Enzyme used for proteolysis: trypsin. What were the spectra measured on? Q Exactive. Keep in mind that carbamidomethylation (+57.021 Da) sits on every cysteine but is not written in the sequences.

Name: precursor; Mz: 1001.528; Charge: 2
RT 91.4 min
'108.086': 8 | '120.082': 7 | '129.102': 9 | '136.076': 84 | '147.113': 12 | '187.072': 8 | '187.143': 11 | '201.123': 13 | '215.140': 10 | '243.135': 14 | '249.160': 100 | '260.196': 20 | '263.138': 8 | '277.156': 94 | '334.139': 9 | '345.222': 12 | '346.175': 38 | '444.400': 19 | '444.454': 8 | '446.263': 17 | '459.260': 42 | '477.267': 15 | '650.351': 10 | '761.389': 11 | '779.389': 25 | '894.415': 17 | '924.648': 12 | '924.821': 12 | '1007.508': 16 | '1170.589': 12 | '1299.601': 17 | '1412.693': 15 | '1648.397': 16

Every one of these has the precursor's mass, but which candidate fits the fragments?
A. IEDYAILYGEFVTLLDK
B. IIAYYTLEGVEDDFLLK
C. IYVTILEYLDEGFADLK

Best fit: C
Matched b and y ions by option: 2 for A, 2 for B and 12 for C.

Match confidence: 0.99
Interpreted peaks: 147.11 [y1] | 260.20 [y2] | 446.26 [y4] | 650.35 [y6] | 779.39 [y7] | 894.42 [y8] | 1007.51 [y9] | 1170.59 [y10] | 1299.60 [y11] | 1412.69 [y12] | 277.16 [b2] | 477.27 [b4] | 129.10 [y1-H2O] | 761.39 [y7-H2O] | 459.26 [b4-H2O] | 249.16 [a2] | 187.07 [internal EG] | 187.14 [internal TI-CO] | 201.12 [internal VT] | 215.14 [internal TI] | 243.14 [internal LE] | 263.14 [internal YV] | 334.14 [internal EGF] | 120.08 [imm. F] | 136.08 [imm. Y]